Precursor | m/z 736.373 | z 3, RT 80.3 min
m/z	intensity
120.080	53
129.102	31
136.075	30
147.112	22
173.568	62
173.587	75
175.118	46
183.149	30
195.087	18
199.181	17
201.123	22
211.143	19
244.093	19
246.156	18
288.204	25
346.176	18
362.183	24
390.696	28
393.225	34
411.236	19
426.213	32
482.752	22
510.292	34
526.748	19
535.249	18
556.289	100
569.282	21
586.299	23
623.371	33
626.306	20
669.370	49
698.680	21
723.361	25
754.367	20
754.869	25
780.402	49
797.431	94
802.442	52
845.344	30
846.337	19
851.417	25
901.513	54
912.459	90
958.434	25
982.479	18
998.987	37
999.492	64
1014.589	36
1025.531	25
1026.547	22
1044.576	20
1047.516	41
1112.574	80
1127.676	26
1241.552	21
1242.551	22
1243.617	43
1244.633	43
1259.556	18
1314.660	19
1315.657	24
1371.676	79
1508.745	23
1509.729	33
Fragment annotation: 175.118 = y1, 246.156 = y2, 393.225 = y3, 556.289 = y4, 669.370 = y5, 797.431 = y6, 912.459 = y7, 1025.531 = y8, 1112.574 = y9, 1243.617 = y10, 1314.660 = y11, 1371.676 = y12, 1508.745 = y13, 754.869 = y13++, 998.987 = y18++, 1047.516 = y19++, 698.680 = y19+++, 211.143 = b2, 482.752 = b10++, 780.402 = y6-NH3, 183.149 = a2, 195.087 = internal-HG, 201.123 = internal-SL, 244.093 = internal-DQ, 586.299 = internal-PGGNIF, 120.080 = imm F, 136.075 = imm Y, 999.492 = y18++ iso1, 1315.657 = y11 iso1
Proposed sequence: LPGGNIFHGAMSLDQLYFAR (confidence 99%)
Chemical formula: C101H151N27O27S
Calculated monoisotopic mass: 2206.0993 Da
Explained intensity: 54%
Bonds covered: 15 of 19
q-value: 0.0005
Protein match: Pyridine nucleotide-disulfide oxidoreductase domain-containing protein 2 (Pyroxd2, Q3U4I7)
Protein positions: 515-534

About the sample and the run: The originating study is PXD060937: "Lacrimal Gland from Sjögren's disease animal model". Sample from Mus musculus. Recorded for this sample: material: lacrimal gland; strain: BALB/c; health: healthy control; time: 38 weeks of age; extract: urea lysate, S-Trap tryptic digest. Enzymatic digestion was performed using trypsin. Recorded with HCD fragmentation (instrument: Orbitrap Fusion ETD).